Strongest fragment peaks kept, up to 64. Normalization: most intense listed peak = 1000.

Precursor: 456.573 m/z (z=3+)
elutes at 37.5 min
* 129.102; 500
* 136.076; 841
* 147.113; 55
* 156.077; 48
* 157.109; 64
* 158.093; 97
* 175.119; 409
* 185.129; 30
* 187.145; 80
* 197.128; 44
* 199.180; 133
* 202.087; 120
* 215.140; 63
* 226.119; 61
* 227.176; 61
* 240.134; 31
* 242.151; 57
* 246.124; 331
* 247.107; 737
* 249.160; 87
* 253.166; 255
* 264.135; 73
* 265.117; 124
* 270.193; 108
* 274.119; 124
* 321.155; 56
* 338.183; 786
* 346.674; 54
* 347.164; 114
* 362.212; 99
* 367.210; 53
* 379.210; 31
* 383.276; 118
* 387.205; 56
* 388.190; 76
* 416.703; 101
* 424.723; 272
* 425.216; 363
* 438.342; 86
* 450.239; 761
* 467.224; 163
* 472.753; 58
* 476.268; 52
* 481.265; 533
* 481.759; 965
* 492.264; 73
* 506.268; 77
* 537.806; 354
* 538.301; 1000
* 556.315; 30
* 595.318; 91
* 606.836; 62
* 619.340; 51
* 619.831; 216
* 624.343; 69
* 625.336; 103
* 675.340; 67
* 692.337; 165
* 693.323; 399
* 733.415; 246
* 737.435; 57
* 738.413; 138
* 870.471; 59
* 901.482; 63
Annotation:
- y1 +R, 175.119
- y2 +Y, 338.183
- y3 +E, 467.224
- y5 +PQ[Deamidated], 693.323
- y5²⁺, 347.164
- y6²⁺ +R, 425.216
- y7²⁺ +L, 481.759
- y8²⁺ +L, 538.301
- y9²⁺ +Y, 619.831
- y1-H2O, 157.109
- y1-NH3, 158.093
- y2-NH3, 321.155
- y6-NH3²⁺, 416.703
- y7-H2O²⁺, 472.753
- b2-H2O, 274.119
- b3-H2O, 387.205
- b3-NH3, 388.190
- b8-H2O²⁺, 506.268
- a2, 264.135
- precursor-H2O³⁺, 450.239
- int LL-CO, 199.180
- int LL, 227.176
- int LR, 270.193
- int LLR, 383.276
- imm(Y), 136.076
Top hit: QYLLRPQ[Deamidated]EYR selected as M+1
Confidence: 85%
PTMs: deamidation on Q7
Chemical formula: C62H95N17O18
Intensity explained: 57%
Bond coverage: 8 of 9
Neutral mass: 1366.697 Da (M+1 peak)

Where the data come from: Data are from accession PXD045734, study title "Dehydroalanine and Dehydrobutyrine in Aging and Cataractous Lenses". Organism(s): Homo sapiens. Sample conditions: material: lens fiber cells; extract: urea-insoluble fraction; lens region: outer nucleus. Proteins were proteolysed with trypsin. Spectra from Q Exactive, fragmentation method HCD.